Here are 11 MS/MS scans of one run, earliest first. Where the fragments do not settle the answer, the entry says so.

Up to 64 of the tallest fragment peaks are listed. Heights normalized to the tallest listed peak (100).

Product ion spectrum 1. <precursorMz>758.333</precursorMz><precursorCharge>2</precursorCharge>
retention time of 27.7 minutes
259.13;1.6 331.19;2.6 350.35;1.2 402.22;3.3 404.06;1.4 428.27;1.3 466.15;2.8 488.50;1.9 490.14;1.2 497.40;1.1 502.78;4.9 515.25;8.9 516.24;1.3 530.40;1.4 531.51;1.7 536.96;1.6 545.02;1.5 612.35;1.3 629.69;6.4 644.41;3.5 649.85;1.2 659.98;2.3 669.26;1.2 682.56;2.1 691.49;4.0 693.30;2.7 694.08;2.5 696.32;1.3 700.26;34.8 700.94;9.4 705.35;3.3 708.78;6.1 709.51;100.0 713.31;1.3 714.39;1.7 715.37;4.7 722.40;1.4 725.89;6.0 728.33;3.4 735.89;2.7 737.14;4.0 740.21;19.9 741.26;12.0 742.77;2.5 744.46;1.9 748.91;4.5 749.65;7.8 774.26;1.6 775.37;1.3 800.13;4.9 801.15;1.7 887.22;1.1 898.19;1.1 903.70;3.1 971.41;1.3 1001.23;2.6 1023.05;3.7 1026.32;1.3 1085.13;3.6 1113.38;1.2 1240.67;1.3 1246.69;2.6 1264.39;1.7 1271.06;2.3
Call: unidentified

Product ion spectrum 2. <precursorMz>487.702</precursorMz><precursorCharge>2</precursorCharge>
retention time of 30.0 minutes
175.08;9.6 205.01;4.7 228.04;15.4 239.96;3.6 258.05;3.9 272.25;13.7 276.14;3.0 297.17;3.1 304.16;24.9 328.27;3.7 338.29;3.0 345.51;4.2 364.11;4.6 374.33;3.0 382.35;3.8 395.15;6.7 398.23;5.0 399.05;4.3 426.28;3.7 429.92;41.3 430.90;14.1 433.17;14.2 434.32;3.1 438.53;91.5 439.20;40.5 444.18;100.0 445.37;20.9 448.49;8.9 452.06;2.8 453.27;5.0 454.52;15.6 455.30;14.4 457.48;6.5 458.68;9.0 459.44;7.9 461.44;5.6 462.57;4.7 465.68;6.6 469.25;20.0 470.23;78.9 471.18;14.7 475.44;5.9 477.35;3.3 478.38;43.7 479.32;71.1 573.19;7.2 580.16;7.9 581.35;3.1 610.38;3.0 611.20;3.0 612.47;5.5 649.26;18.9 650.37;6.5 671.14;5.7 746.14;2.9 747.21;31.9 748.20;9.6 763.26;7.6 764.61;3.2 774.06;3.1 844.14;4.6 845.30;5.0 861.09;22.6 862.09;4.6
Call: INS(+79.97)FEER
Match confidence: 90%
Chemical formula: C38H60N11O17P; Calculated mass: 973.3906 Da; Matched intensity: 46%; Organism: Mus musculus
Fragment matches: 175.08 y1, 228.04 b2, 297.17 b3-H3PO4, 304.16 y2, 395.15 b3, 433.17 y3, 434.32 y3 M+1, 438.53 precursor-H3PO4++, 444.18 b4-H3PO4, 445.37 b4-H3PO4 M+1, 478.38 precursor-H2O++, 573.19 b5-H3PO4, 580.16 y4, 581.35 y4 M+1, 649.26 y5-H3PO4, 650.37 y5-H3PO4 M+1, 671.14 b5, 747.21 y5, 748.20 y5 M+1, 763.26 y6-H3PO4

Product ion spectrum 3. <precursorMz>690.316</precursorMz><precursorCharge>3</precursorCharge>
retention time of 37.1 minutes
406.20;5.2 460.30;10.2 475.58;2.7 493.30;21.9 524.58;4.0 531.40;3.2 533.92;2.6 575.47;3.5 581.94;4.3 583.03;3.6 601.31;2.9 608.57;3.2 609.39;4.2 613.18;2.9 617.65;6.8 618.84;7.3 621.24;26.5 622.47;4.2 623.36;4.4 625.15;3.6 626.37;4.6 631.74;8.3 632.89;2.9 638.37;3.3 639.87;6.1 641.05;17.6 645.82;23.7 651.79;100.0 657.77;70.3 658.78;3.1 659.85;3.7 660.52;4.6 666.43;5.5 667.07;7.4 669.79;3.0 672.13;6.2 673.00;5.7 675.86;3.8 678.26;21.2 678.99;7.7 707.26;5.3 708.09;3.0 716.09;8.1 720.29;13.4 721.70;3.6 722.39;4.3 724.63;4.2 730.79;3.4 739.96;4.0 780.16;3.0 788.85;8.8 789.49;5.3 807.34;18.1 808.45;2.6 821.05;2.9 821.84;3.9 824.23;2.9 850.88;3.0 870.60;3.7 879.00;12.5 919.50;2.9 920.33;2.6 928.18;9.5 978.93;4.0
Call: LTGS(+79.97)TSS(+79.97)LNKLSVQSSGSR
Match confidence: 45%
Other possibilities: LTGSTS(+79.97)S(+79.97)LNKLSVQSSGSR (20%); LTGS(+79.97)TS(+79.97)SLNKLSVQSSGSR (10%); LTGST(+79.97)SS(+79.97)LNKLSVQSSGSR (10%)
The site of the modification is ambiguous.
Organism: Mus musculus
Fragment matches, assuming the first: 406.20 y4, 493.30 y5, 621.24 y6, 626.37 b12-H3PO4++, 631.74 b11++, 657.77 precursor-H3PO4+++, 720.29 y7, 739.96 b14-H3PO4++, 788.85 b14++, 807.34 y8, 808.45 y8 M+1, 879.00 y17-H3PO4++, 928.18 y17++

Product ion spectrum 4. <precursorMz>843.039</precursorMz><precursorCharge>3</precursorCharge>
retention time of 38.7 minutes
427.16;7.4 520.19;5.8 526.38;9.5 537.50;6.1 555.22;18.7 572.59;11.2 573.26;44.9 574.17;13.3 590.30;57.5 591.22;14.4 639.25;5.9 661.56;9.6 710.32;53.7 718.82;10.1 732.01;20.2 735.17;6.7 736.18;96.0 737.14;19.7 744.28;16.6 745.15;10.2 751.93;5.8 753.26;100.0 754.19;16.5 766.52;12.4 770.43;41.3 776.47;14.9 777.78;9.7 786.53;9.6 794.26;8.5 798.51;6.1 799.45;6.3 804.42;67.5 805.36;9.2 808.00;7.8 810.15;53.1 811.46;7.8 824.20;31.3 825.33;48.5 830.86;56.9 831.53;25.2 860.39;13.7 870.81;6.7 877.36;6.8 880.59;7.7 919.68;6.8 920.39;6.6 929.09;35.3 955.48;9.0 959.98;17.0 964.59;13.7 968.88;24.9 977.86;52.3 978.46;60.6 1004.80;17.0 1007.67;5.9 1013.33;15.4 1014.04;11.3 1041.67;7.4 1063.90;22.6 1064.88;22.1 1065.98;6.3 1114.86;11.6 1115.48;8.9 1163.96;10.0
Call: LSSLTAPVGEKS(+79.97)PDSTS(+79.97)PSYSTR
Match confidence: 85%
Chemical formula: C100H165N27O45P2; Calculated mass: 2526.0928 Da; Matched intensity: 45%; Organism: Mus musculus
Fragment matches: 526.38 y4, 555.22 b6-H2O, 573.26 b6, 574.17 b6 M+1, 590.30 y11-H3PO4++, 639.25 y11++, 710.32 y6, 732.01 b14++, 766.52 b15-H2O++, 776.47 y21+++, 798.51 a9, 810.15 precursor-H3PO4+++, 830.86 y15-H3PO4++, 860.39 b17-H3PO4++ or y7-NH3, 870.81 y15-H2O++, 877.36 y7, 920.39 y16-H2O++, 929.09 y17-H3PO4++ or y16++, 955.48 b10, 964.59 y18-H3PO4++, 977.86 y17++, 978.46 y8, 1013.33 y18++, 1063.90 y19++, 1163.96 y21++

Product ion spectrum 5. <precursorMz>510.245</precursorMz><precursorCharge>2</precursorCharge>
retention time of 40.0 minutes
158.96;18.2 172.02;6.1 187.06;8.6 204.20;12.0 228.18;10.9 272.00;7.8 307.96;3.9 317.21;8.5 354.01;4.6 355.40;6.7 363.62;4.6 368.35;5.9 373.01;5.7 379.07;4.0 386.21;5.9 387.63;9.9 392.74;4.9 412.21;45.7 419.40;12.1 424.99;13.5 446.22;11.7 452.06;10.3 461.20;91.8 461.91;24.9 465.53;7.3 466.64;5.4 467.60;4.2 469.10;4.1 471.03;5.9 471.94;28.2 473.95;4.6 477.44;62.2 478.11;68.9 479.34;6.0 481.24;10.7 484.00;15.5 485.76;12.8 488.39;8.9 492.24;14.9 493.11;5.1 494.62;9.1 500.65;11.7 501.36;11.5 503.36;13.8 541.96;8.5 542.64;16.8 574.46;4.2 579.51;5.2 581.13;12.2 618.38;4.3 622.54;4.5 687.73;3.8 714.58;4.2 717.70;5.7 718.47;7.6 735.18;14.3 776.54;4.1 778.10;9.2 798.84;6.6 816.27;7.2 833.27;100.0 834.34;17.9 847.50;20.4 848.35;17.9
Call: SVS(+79.97)YSVLGK
Match confidence: 70%
Fragment matches: 158.96 a2, 187.06 b2, 204.20 y2, 317.21 y3, 354.01 b3, 368.35 y7-H3PO4++, 419.40 b4-H3PO4, 461.20 precursor-H3PO4++, 501.36 precursor-H2O++, 503.36 y5, 718.47 b7-H3PO4, 833.27 y7, 834.34 y7 M+1

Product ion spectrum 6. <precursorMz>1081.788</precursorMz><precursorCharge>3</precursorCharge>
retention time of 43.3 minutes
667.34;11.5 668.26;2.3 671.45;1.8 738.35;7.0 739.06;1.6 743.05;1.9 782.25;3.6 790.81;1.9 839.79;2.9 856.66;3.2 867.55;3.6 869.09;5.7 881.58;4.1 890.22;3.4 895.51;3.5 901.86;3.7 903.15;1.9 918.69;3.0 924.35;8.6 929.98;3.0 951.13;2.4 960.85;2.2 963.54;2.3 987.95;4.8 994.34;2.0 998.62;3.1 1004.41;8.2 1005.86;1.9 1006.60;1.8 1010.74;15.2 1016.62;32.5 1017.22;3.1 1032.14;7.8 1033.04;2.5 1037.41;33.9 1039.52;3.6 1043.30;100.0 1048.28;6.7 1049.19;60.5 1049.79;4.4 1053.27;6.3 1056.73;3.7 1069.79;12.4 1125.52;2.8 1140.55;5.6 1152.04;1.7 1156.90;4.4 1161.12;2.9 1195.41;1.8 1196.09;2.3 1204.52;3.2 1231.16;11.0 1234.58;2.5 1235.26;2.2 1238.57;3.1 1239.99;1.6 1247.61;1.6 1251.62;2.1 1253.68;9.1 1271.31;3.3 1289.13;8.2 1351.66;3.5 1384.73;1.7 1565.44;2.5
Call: (+42.01)-ASSSS(+79.97)PERGLEALRDT(+79.97)DESEGEAPGPSGPR
Match confidence: 35%
Other possibilities: (+42.01)-AS(+79.97)SSSPERGLEALRDT(+79.97)DESEGEAPGPSGPR (15%); (+42.01)-ASS(+79.97)SSPERGLEALRDT(+79.97)DESEGEAPGPSGPR (15%); (+42.01)-ASSSS(+79.97)PERGLEALRDTDES(+79.97)EGEAPGPSGPR (10%)
The site of the modification is ambiguous.
Fragment matches, assuming the first: 667.34 y7, 668.26 y7 M+1, 738.35 y8, 839.79 b15++, 867.55 y9, 881.58 b16-H3PO4++, 924.35 b8 or y10, 987.95 b17++, 1010.74 y19++, 1043.30 b18-H2O++, 1049.19 precursor-H3PO4+++, 1125.52 b11-H3PO4, 1140.55 y12, 1204.52 b22-H3PO4++, 1238.57 y23++, 1239.99 b23-H3PO4++, 1251.62 y13-H2O, 1253.68 b22++, 1289.13 b23++, 1351.66 y25++

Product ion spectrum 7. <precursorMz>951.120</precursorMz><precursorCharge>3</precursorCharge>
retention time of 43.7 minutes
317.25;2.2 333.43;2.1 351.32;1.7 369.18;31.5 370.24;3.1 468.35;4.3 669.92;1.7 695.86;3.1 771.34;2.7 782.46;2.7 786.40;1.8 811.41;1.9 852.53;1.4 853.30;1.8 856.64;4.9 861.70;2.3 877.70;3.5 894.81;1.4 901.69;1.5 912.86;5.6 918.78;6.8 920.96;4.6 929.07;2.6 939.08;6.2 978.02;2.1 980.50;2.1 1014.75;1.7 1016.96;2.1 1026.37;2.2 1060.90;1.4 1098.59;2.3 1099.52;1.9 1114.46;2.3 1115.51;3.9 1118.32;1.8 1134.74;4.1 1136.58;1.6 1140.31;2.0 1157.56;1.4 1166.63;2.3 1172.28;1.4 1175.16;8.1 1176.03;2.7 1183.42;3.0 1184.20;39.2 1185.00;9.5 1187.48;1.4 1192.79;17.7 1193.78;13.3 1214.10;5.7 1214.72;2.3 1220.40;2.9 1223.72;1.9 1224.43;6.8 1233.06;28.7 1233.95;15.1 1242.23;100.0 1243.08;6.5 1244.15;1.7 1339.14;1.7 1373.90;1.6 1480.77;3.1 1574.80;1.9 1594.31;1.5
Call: AVSS(+79.97)PPTS(+79.97)PRPGSAATISSSASNIVPPR
Match confidence: 30%
Other possibilities: AVSS(+79.97)PPT(+79.97)SPRPGSAATISSSASNIVPPR (10%); AVS(+79.97)SPPTS(+79.97)PRPGSAATISSSASNIVPPR (10%); AVSS(+79.97)PPTSPRPGSAAT(+79.97)ISSSASNIVPPR (5%)
The site of the modification is ambiguous.
Fragment matches, assuming the first: 369.18 y3, 370.24 y3 M+1, 468.35 y4, 782.46 y7, 856.64 y18++, 912.86 b18++, 1114.46 y11, 1140.31 b10, 1192.79 b24++, 1214.10 y24++, 1233.06 b25-H2O++, 1242.23 b25++

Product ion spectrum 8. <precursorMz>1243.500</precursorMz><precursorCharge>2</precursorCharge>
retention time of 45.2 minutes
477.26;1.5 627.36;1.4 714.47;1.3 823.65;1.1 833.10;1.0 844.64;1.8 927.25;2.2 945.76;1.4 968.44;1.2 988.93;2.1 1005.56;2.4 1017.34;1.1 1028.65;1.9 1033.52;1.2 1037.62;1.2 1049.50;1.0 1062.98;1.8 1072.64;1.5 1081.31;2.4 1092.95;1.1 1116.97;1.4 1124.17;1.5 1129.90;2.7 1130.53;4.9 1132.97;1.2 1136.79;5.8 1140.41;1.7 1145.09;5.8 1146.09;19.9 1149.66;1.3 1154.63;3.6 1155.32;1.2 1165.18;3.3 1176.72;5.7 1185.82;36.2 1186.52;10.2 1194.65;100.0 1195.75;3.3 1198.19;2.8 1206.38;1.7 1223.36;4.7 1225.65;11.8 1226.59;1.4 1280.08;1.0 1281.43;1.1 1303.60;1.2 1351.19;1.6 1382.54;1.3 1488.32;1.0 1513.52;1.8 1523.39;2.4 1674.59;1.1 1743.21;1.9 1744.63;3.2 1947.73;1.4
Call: NLPSSMFVSSDDAS(+79.97)RS(+79.97)PASGEGK
Match confidence: 75%
Other possibilities: NLPSSMFVSSDDAS(+79.97)RSPAS(+79.97)GEGK (5%); NLPSS(+79.97)MFVSSDDASRS(+79.97)PASGEGK (5%)
The site of the modification is ambiguous.
Organism: Mus musculus
Fragment matches, assuming the first: 988.93 y19-H3PO4++, 1005.56 b18++, 1129.90 y21++, 1186.52 y22++, 1194.65 precursor-H3PO4++, 1223.36 y12-H3PO4, 1523.39 y14

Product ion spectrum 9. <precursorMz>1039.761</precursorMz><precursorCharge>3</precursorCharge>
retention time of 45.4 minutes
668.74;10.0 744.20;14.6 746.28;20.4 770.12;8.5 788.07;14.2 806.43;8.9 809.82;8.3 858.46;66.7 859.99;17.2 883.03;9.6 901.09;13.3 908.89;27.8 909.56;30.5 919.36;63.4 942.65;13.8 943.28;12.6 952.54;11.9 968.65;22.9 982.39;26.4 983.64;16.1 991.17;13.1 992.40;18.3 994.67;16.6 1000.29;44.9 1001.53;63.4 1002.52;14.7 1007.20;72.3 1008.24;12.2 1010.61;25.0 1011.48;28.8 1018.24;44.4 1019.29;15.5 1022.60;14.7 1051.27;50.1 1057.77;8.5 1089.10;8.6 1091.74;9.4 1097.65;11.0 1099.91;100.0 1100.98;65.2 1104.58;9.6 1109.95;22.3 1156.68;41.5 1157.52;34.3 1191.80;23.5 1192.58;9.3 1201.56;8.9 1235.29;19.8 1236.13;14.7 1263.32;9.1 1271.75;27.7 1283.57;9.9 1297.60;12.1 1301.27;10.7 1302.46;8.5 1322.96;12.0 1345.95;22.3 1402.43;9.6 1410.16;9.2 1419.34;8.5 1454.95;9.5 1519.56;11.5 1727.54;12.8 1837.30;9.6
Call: DSASDTASAIVPSVTPS(+79.97)VDSDDES(+79.97)FSKDK
Match confidence: 20%
Other possibilities: DSASDTASAIVPSVTPS(+79.97)VDSDDESFS(+79.97)KDK (20%); DSASDTASAIVPSVTPS(+79.97)VDS(+79.97)DDESFSKDK (15%); DSASDTASAIVPSVT(+79.97)PS(+79.97)VDSDDESFSKDK (10%)
The site of the modification is ambiguous.
Fragment matches, assuming the first: 806.43 b9, 809.82 y13++ or y14-H3PO4++, 858.46 y14++, 859.99 y15-H3PO4++, 908.89 y15++, 919.36 b10, 1001.53 y28+++ or y18-H3PO4++, 1007.20 precursor-H3PO4+++, 1018.24 b11 or y8-NH3, 1051.27 y19-H3PO4++, 1099.91 y19++ or b22++, 1156.68 y20++, 1283.57 b14-H2O

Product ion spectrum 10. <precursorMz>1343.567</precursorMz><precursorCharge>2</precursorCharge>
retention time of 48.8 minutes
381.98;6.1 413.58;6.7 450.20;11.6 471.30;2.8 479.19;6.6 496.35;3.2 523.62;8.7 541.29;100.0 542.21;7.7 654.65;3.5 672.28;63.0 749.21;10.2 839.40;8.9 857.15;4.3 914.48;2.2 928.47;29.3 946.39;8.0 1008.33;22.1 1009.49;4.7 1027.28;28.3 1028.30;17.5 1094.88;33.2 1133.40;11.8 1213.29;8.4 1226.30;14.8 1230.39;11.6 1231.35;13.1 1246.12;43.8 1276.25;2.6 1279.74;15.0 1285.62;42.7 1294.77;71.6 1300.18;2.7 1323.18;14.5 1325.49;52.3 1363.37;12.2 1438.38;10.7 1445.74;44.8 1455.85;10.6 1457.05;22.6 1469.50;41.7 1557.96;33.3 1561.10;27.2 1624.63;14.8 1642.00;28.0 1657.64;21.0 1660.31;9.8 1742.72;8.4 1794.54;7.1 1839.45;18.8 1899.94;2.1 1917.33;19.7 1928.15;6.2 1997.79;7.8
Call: none found

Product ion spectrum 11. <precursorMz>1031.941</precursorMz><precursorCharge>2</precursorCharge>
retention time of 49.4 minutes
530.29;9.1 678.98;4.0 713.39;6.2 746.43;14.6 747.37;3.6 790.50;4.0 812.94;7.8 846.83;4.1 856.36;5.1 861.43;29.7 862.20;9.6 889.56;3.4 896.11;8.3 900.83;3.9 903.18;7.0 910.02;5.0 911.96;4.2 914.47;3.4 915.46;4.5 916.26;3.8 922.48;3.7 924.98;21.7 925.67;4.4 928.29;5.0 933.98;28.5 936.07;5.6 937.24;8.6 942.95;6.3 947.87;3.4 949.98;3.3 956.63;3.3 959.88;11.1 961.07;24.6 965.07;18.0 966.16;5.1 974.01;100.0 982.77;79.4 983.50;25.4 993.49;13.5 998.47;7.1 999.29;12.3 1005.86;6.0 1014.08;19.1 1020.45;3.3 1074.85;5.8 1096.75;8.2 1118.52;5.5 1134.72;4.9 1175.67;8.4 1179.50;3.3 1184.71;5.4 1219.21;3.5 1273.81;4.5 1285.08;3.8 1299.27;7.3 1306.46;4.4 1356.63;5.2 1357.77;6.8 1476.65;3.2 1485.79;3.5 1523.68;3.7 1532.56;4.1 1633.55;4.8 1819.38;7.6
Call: SSS(+79.97)PTS(+79.97)PTRLEAQMWPK
Match confidence: 65%
Other possibilities: S(+79.97)SSPTS(+79.97)PTRLEAQMWPK (25%); SS(+79.97)SPTS(+79.97)PTRLEAQMWPK (10%)
The site of the modification is ambiguous.
Organism: Mus musculus
Fragment matches, assuming the first: 713.39 y12-H3PO4++, 861.43 y14++ or b15-H3PO4++, 889.56 y7, 896.11 y15-H3PO4++, 910.02 b16-H3PO4++, 982.77 precursor-H3PO4++, 1523.68 y12, 1633.55 b14

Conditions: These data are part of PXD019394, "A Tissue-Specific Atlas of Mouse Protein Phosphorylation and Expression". The analysed material came from Mus musculus. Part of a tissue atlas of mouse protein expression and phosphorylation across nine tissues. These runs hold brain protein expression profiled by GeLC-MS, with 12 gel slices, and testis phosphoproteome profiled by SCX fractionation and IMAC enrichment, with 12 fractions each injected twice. Experimental condition: run type: fraction series; material: testis; extract: phosphopeptides, SCX-IMAC enrichment; fraction: 4. The digesting enzyme was trypsin. For these measurements the instrument was LTQ Orbitrap and fragmentation was done by CID. Expect fragment mass errors of up to 0.5 m/z.